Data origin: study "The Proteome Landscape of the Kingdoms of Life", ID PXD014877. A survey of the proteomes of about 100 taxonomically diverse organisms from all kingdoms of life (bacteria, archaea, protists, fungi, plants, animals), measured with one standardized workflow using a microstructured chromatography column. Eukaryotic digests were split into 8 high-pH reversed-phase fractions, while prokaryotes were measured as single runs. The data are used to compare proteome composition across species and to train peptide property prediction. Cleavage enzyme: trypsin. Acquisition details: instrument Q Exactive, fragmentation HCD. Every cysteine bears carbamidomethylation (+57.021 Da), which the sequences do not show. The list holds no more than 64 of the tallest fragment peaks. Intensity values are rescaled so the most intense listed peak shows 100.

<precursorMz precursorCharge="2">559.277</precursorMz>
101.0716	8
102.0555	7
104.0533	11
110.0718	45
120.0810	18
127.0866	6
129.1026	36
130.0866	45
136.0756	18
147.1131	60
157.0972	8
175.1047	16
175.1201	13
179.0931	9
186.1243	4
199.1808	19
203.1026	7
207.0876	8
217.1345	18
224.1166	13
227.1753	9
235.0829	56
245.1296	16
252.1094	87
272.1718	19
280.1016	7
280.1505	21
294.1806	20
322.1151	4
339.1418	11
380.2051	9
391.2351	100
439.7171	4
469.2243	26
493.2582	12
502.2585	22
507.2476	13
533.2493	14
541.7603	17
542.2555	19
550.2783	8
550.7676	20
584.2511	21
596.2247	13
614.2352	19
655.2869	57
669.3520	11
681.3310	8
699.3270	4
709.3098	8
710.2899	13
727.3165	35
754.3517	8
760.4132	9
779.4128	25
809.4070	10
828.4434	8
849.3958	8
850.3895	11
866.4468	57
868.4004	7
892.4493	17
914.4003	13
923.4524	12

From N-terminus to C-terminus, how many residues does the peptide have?
The peptide has 10 residues.

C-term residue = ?
K, lysine.

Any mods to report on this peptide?
No modification to report.

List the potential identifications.
NHSGSMLPFK (0.99)

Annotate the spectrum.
[(104.0533, "imm(M)"), (110.0718, "imm(H)"), (120.0810, "imm(F)"), (129.1026, "y1-H2O+"), (130.0866, "y1-NH3+"), (147.1131, "y1+"), (217.1345, "internal PF-CO"), (224.1166, "a2+"), (235.0829, "b2-NH3+"), (245.1296, "internal PF"), (252.1094, "b2+"), (294.1806, "y2+"), (322.1151, "b3-NH3+"), (339.1418, "b3+"), (391.2351, "y3+"), (502.2585, "y9++"), (550.2783, "parent-H2O++"), (550.7676, "parent-NH3++"), (596.2247, "b6-H2O+"), (614.2352, "b6+"), (699.3270, "a7+"), (709.3098, "b7-H2O+"), (710.2899, "b7-NH3+"), (727.3165, "b7+"), (779.4128, "y7+"), (866.4468, "y8+")]